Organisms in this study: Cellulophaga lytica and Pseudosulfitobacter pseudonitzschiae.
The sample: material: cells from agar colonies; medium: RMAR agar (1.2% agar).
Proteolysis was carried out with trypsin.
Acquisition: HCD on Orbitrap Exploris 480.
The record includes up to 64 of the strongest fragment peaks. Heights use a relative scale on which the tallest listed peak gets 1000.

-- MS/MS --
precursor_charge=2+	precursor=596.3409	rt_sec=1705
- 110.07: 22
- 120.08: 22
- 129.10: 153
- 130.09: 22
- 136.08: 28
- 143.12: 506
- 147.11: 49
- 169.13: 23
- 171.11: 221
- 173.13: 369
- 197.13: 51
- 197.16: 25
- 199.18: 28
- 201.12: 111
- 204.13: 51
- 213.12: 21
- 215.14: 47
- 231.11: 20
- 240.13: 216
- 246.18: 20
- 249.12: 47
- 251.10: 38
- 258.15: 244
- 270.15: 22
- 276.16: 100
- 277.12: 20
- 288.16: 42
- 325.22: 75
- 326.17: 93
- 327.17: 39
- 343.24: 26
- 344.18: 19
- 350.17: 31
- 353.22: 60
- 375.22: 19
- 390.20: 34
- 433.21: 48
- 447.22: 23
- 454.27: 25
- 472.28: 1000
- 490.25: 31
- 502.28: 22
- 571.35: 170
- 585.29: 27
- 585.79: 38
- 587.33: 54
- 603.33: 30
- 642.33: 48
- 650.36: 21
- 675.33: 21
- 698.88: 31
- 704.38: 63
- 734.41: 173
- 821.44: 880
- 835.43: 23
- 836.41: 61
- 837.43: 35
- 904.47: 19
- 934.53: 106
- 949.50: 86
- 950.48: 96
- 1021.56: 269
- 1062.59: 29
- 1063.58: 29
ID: GISISYVPVEK
ID confidence: 0.90
PTMs: none
Chemical formula: C55H90N12O17
Monoisotopic mass: 1190.6547 Da
Precursor error: +10.5 ppm
Explained intensity: 80%
Protein match: RNA methyltransferase, TrmH family, group 3 (Celly_2134, F0REY0)
Location: 48-58
Measured neutral mass: 1190.667 Da
Stretches of unproven order: G1-I2
Assignments:
147.11: y1
276.16: y2
375.22: y3
472.28: y4
571.35: y5
734.41: y6
821.44: y7
934.53: y8
1021.56: y9
171.11: b2
258.15: b3
129.10: y1-H2O
130.09: y1-NH3
454.27: y4-H2O
502.28: y9-H2O++
240.13: b3-H2O
353.22: b4-H2O
143.12: a2
587.33: precursor-H2O++
169.13: internal VP-CO
173.13: internal IS-CO
197.13: internal VP
201.12: internal IS
251.10: internal SY
270.15: internal SIS-H2O
288.16: internal SIS
326.17: internal PVE
350.17: internal SYV
447.22: internal SYVP
136.08: Imm-Y